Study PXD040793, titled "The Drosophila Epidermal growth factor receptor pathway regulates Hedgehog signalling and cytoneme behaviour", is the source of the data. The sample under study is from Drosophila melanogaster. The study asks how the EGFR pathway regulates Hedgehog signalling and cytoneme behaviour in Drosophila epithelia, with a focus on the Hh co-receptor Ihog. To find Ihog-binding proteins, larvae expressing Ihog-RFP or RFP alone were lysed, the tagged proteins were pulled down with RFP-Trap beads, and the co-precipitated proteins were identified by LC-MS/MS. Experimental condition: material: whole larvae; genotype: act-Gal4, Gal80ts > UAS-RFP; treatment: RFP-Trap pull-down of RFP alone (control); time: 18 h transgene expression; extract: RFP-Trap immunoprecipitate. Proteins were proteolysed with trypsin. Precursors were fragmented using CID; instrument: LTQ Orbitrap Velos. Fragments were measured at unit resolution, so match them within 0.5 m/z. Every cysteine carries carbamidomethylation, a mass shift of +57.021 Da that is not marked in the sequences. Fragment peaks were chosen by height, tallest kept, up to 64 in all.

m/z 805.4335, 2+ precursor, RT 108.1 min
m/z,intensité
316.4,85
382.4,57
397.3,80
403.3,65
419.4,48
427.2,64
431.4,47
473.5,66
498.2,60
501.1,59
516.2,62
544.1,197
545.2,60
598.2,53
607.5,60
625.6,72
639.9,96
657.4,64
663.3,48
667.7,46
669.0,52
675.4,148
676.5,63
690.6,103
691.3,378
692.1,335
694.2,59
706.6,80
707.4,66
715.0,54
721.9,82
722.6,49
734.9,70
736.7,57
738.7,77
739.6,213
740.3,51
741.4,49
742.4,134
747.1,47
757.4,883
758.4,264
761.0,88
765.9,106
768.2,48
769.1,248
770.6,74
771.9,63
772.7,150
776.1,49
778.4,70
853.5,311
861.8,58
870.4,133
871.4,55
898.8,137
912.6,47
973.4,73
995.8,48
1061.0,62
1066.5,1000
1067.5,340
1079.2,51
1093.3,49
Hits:
1. DLPAFPVIPPDSSVR (fairly high, 90%)
Elemental formula: C74H116N18O22 | Precursor error: +0.8 ppm | Explained intensity: 46% | Protein: CG11427 (CG11427, A9YIA0) | Protein positions: 58-72 | Species: Drosophila melanogaster | Measured neutral mass: 1608.852 Da | Order taken from the database: D1-L2, P3-A4, P6-V7, P9-R15
What each peak is: y7 757.4, y8 870.4, y10 1066.5, y13++ 691.3, b4 397.3, b5 544.1, b8 853.5, a5 516.2, y7 iso1 758.4, y8 iso1 871.4, y10 iso1 1067.5